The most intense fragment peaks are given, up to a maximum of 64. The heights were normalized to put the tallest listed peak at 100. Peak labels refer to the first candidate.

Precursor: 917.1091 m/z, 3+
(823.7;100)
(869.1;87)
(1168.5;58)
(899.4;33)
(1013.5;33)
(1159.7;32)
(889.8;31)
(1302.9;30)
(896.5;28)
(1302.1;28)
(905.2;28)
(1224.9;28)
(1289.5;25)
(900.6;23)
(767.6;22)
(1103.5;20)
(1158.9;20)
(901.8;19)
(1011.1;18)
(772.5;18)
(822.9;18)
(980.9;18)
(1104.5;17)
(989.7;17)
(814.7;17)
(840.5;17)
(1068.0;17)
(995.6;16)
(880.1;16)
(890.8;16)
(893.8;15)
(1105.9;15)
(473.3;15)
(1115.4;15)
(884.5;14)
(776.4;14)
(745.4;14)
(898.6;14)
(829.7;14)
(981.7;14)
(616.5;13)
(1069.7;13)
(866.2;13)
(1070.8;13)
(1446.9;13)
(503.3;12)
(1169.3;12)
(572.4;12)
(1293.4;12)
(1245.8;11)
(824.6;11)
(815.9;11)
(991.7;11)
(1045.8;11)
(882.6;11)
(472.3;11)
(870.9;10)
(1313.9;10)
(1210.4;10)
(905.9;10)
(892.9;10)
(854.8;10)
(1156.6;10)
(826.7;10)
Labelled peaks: y4 = 503.3, y5 = 616.5, y8 = 991.7, y13++ = 776.4, y14++ = 840.5, y15++ = 869.1, y17++ = 989.7, y19++ = 1103.5, y20++ = 1168.5, y21++ = 1224.9, y22++ = 1289.5, y23+++ = 893.8, b7 = 772.5, b9 = 1013.5, b12 = 1313.9, b15++ = 822.9, b16++ = 880.1, b18++ = 1011.1, b22++ = 1245.8, b23++ = 1302.1, b8-H2O = 882.6, b9-H2O = 995.6, b23-H2O++ = 1293.4
Leading candidate: ATEIEDLQLGKDN(deam)SENDM(ox)LLNEIK
Certainty: probable
Not ruled out: ATEIEDLQLGKDNSEN(deam)DM(ox)LLNEIK (unlikely)
Modified residues: deamidation on N13 and oxidation on M18 | Molecular formula: C114H189N29O47S | Theoretical neutral mass: 2748.3011 Da | Precursor error: +1.6 ppm | Matched intensity: 40% | Neutral mass: 2748.305 Da | Order taken from the database: D6-L7, Q8-L9, N13-E15, D17-M18, N21-E22

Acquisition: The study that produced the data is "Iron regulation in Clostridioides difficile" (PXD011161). Sample organism: Clostridioides difficile 050-P50-2011. Experimental condition: material: cells (cytoplasmic proteome); genotype: wild type; treatment: low iron; dose: 0.2 µM iron; time: exponential growth phase; medium: Clostridium difficile minimal medium (CDMM). Proteins were digested with trypsin. Instrument and fragmentation method: LTQ Orbitrap Elite, CID. Expect fragment mass errors of up to 0.5 m/z.